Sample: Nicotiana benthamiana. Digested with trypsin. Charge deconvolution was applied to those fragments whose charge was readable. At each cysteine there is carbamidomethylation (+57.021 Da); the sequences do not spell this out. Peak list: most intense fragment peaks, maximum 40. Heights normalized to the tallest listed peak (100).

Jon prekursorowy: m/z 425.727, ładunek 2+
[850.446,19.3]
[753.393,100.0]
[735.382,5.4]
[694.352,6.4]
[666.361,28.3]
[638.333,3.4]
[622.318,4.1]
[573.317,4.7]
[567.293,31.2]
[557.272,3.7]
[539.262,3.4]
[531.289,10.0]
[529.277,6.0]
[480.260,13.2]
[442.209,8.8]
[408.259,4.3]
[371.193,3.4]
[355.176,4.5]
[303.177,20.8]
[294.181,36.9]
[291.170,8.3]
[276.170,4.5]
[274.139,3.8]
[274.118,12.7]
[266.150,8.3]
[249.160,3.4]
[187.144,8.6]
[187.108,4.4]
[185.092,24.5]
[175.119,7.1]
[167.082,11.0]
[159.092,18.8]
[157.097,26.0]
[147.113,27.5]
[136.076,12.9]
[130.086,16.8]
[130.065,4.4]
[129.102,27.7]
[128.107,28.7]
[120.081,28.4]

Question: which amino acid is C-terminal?
Lysine, symbol K.

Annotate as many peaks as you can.
147.113 is y1 +K, 294.181 is y2 +F, 480.260 is y3 +W, 567.293 is y4 +S, 666.361 is y5 +V, 753.393 is y6 +S, 185.092 is b2 +PS, 371.193 is b4 +VS, 557.272 is b5 +W, 129.102 is y1-H2O, 130.086 is y1-NH3, 276.170 is y2-H2O, 735.382 is y6-H2O, 167.082 is b2-H2O, 266.150 is b3-H2O, 539.262 is b5-H2O, 157.097 is a2, 529.277 is a5, 850.446 is parent, 187.108 is int. SV, 274.118 is int. SW, 274.139 is int. SVS, 120.081 is imm F, 159.092 is imm W

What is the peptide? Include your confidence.
#1 PSVSWFK - 99%